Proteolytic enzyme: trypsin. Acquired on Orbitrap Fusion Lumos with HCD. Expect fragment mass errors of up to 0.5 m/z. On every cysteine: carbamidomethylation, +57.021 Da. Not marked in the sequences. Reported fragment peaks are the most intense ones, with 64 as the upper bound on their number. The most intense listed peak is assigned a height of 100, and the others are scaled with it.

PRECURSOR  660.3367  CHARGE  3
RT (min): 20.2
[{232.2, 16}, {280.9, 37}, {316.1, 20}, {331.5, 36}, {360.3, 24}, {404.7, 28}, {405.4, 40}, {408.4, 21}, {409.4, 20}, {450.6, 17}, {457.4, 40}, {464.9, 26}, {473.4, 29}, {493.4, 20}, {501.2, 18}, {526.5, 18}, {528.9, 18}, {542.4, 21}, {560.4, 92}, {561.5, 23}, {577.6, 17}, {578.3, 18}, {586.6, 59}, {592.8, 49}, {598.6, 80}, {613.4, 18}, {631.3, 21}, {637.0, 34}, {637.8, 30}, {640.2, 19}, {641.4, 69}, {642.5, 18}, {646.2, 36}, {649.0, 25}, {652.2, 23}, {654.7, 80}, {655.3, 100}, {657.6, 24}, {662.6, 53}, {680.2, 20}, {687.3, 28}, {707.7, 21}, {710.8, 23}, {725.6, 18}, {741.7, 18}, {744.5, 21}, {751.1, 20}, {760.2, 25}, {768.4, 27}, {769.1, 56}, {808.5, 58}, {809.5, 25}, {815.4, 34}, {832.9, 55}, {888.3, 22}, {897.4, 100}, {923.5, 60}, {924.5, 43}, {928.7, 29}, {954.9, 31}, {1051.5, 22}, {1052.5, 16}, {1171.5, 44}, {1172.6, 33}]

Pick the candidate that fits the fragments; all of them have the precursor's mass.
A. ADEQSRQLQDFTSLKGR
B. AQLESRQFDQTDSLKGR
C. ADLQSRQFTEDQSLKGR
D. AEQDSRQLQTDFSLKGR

A fits best.

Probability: 99%
Peaks accounted for:
- 232.2: y2
- 280.9: y5++
- 316.1: b3
- 360.3: y3
- 404.7: y7++
- 408.4: b7++
- 464.9: b8++
- 473.4: y4
- 526.5: y9++
- 528.9: b9++
- 542.4: y5-H2O
- 560.4: y5
- 561.5: y5 isotope
- 586.6: b10++
- 598.6: y15+++
- 637.0: y16+++
- 654.7: p-H2O+++
- 687.3: b6
- 768.4: y13++
- 808.5: y7
- 809.5: y7 isotope
- 815.4: b7
- 832.9: y14++
- 897.4: y15++
- 923.5: y8
- 924.5: y8 isotope
- 954.9: y16++
- 1051.5: y9
- 1052.5: y9 isotope
- 1171.5: b10
- 1172.6: b10 isotope